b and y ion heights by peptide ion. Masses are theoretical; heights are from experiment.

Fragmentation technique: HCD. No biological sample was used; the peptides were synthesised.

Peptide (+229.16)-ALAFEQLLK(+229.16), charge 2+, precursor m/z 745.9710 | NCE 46
301.2073 ... 100.0 <b1+>; 376.2757 ... 39.0 <y1+>; 414.2914 ... 63.0 <b2+>;
485.3285 ... 53.0 <b3+>; 489.3598 ... 19.0 <y2+>; 602.4438 ... 8.0 <y3+>;
632.3969 ... 17.0 <b4+>; 730.5024 ... 3.0 <y4+>; 761.4395 ... 19.0 <b5+>;
859.5450 ... 2.0 <y5+>; 889.4981 ... 13.0 <b6+>; 1002.5822 ... 2.0 <b7+>;
1006.6135 ... 1.0 <y6+>

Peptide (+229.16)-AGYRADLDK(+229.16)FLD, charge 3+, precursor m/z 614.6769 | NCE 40
120.0811 ... 23.0 <imm F>; 247.1288 ... 5.0 <y2+>; 301.2073 ... 19.0 <b1+>;
339.2003 ... 20.0 <b4++>; 358.2288 ... 15.0 <b2+>; 374.7188 ... 2.0 <b5++>;
432.2323 ... 100.0 <b6++>; 488.7743 ... 4.0 <b7++>; 521.2921 ... 20.0 <b3+>;
546.2878 ... 81.0 <b8++>; 661.3693 ... 9.0 <y9++>; 677.3932 ... 2.0 <b4+>;
742.9009 ... 2.0 <y10++>; 751.4551 ... 30.0 <y4+>; 771.4117 ... 4.0 <y11++>;
863.4573 ... 8.0 <b6+>; 866.4821 ... 8.0 <y5+>; 979.5662 ... 14.0 <y6+>;
1091.5682 ... 9.0 <b8+>; 1094.5931 ... 3.0 <y7+>; 1165.6302 ... 2.0 <y8+>

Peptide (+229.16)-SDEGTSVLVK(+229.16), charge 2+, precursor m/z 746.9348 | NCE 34
317.2022 ... 17.0 <b1+>; 376.2757 ... 100.0 <y1+>; 432.2292 ... 68.0 <b2+>;
475.3441 ... 44.0 <y2+>; 561.2718 ... 27.0 <b3+>; 588.4282 ... 36.0 <y3+>;
618.2932 ... 12.0 <b4+>; 687.4966 ... 11.0 <y4+>; 719.3409 ... 15.0 <b5+>;
774.5287 ... 13.0 <y5+>; 806.3729 ... 29.0 <b6+>; 875.5764 ... 4.0 <y6+>;
905.4413 ... 30.0 <b7+>; 932.5978 ... 13.0 <y7+>; 1018.5255 ... 28.0 <b8+>;
1061.6404 ... 11.0 <y8+>; 1117.5939 ... 16.0 <b9+>; 1176.6674 ... 3.0 <y9+>

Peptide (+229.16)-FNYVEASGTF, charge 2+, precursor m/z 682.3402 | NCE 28
166.0863 ... 29.5 <y1+>; 267.1339 ... 39.4 <y2+>; 654.3448 ... 41.0 <b3+>;
753.4133 ... 78.7 <b4+>; 882.4559 ... 100.0 <b5+>; 953.4930 ... 86.9 <b6+>;
1040.5250 ... 50.8 <b7+>; 1097.5465 ... 39.4 <b8+>; 1198.5941 ... 9.8 <b9+>

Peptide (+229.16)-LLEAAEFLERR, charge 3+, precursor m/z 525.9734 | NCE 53
166.1137 ... 24.0 <y2++>; 175.1190 ... 100.0 <y1+>; 230.6350 ... 1.0 <y3++>;
287.1770 ... 2.0 <y4++>; 331.2201 ... 6.0 <y2+>; 343.2543 ... 93.0 <b1+>;
360.7112 ... 7.0 <y5++>; 425.2325 ... 4.0 <y6++>; 456.3383 ... 62.0 <b2+>;
460.2627 ... 2.0 <y3+>; 460.7511 ... 1.0 <y7++>; 496.2696 ... 2.0 <y8++>;
573.3467 ... 2.0 <y4+>; 585.3809 ... 91.0 <b3+>; 656.4180 ... 32.0 <b4+>;
720.4152 ... 1.0 <y5+>; 727.4551 ... 9.0 <b5+>; 856.4977 ... 4.0 <b6+>

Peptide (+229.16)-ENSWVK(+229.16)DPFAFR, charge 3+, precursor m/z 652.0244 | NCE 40
175.1190 ... 24.0 <y1+>; 322.1874 ... 3.0 <y2+>; 359.2128 ... 8.0 <b1+>;
393.2245 ... 3.0 <y3+>; 473.2557 ... 4.0 <b2+>; 540.2929 ... 2.0 <y4+>;
560.2878 ... 12.0 <b3+>; 601.8503 ... 6.0 <b6++>; 637.3456 ... 100.0 <y5+>;
659.3638 ... 43.0 <b7++>; 707.8902 ... 2.0 <b8++>; 741.4088 ... 1.0 <y10++>;
746.3671 ... 11.0 <b4+>; 752.3726 ... 2.0 <y6+>; 781.4244 ... 5.0 <b9++>;
798.4302 ... 2.0 <y11++>; 816.9429 ... 2.0 <b10++>; 845.4355 ... 8.0 <b5+>;
890.4772 ... 2.0 <b11++>; 1109.6305 ... 1.0 <y7+>

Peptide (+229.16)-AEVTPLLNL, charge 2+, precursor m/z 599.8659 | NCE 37
132.1019 ... 4.0 <y1+>; 246.1448 ... 18.0 <y2+>; 301.2073 ... 7.0 <b1+>;
359.2289 ... 2.0 <y3+>; 430.2499 ... 23.0 <b2+>; 529.3184 ... 35.0 <b3+>;
569.3657 ... 2.0 <y5+>; 630.3660 ... 100.0 <b4+>; 727.4188 ... 5.0 <b5+>;
840.5028 ... 77.0 <b6+>; 953.5869 ... 12.0 <b7+>; 1067.6299 ... 2.0 <b8+>